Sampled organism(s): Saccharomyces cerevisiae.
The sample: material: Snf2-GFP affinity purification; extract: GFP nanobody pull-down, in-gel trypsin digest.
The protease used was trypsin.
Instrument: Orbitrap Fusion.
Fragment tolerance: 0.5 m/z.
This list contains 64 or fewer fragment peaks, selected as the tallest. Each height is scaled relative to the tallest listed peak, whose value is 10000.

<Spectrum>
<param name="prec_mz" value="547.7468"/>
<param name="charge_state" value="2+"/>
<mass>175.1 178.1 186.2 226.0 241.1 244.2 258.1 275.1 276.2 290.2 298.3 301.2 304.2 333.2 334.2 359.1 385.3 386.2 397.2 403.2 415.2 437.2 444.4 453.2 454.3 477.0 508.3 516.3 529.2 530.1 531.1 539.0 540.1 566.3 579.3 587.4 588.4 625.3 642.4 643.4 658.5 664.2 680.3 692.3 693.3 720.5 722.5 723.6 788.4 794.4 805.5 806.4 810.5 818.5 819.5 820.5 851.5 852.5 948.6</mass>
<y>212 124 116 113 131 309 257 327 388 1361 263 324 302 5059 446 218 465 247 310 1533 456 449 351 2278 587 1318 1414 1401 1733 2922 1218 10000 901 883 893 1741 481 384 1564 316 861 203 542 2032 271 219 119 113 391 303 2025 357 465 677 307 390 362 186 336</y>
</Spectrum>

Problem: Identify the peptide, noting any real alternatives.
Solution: {"[Formyl]-NTGNNLYDR": "85%"}

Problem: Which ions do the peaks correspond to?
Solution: 175.1: y1+ | 290.2: y2+ | 453.2: y3+ | 566.3: y4+ | 680.3: y5+ | 794.4: y6+ | 851.5: y7+ | 477.0: y8++ | 244.2: b2+ | 301.2: b3+ | 415.2: b4+ | 529.2: b5+ | 642.4: b6+ | 805.5: b7+ | 397.2: b4-H2O+ | 625.3: b6-NH3+ | 788.4: b7-NH3+ | 539.0: p-H2O++ | 454.3: y3+ isotope | 643.4: b6+ isotope | 806.4: b7+ isotope | 852.5: y7+ isotope

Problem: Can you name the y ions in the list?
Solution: y1, y2, y3, y4, y5, y6, y7 and y8.